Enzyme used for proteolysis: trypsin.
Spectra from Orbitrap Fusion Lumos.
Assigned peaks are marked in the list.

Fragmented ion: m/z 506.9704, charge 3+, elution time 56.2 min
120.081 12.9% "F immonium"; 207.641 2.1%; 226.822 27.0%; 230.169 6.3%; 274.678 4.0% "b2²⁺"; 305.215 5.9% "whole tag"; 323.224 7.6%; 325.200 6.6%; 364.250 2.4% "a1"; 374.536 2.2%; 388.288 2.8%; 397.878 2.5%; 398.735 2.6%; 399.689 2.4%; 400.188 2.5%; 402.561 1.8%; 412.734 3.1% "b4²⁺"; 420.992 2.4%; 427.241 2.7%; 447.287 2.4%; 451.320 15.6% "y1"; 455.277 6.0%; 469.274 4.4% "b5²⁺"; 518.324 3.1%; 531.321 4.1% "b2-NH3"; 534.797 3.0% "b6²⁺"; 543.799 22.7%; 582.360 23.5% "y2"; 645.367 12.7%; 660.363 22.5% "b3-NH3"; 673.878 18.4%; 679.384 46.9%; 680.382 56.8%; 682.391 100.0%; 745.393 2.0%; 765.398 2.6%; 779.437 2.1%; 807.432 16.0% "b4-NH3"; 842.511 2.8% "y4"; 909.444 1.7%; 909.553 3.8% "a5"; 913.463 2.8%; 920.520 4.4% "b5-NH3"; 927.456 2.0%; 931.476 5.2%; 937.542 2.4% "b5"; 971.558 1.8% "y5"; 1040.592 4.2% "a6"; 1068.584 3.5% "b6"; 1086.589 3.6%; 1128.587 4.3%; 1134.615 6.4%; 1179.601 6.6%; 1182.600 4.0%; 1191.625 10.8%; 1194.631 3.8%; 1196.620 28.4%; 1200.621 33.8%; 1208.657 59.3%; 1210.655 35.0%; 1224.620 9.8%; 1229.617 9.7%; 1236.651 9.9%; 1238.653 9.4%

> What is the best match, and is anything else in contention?
(tmtpro)-SREFLMK(tmtpro)
How sure: very strong, 99%

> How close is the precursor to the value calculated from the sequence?
A theoretical m/z of 506.9701 puts the error at +0.6 ppm.

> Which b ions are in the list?
b2, b4, b5 and b6.

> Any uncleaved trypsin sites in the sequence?
1: after R2.